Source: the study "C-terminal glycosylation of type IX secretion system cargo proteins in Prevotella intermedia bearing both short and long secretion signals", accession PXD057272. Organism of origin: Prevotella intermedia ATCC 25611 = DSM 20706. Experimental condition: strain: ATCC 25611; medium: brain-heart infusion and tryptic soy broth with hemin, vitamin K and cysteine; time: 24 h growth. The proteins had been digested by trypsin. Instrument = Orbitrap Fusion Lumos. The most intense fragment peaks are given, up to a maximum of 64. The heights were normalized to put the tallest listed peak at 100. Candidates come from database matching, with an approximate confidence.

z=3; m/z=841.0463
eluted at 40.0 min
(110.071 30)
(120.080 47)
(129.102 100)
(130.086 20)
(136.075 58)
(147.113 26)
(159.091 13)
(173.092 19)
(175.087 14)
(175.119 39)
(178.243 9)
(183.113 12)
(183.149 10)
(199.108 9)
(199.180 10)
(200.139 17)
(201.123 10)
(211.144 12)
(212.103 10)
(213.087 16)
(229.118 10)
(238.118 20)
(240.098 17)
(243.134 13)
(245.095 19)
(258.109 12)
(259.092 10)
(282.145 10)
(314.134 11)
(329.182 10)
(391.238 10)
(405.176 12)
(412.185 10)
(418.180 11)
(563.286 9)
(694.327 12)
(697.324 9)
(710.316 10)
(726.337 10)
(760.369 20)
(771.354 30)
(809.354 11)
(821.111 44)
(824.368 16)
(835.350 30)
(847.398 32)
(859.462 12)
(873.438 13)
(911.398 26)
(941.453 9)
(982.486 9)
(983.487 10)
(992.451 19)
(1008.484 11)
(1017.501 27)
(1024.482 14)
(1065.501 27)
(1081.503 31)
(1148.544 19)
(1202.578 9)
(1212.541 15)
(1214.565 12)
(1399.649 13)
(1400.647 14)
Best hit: AKEQFEQFGPM(+15.99)MGLSNM(+15.99)GDMIK, highly likely, 95%
Molecular formula: C107H169N27O35S4; Theoretical neutral mass: 2520.1157 Da; Mass error: +0.5 ppm; Matched intensity: 44%; Measured neutral mass: 2520.117 Da
Identified fragments:
120.080	imm(F)
129.102	y1-H2O
130.086	y1-NH3
147.113	y1
183.113	b2-NH3
200.139	b2
282.145	y5 2+
329.182	b3
391.238	y3
405.176	int EQF
563.286	y5
710.316	y6
760.369	y7-CH4SO
824.368	y7
847.398	y8-CH4SO
911.398	y8
1008.484	b8
1017.501	y10-CH4SO
1024.482	y9
1065.501	b9
1081.503	y10
1148.544	y11-CH4SO
1212.541	y11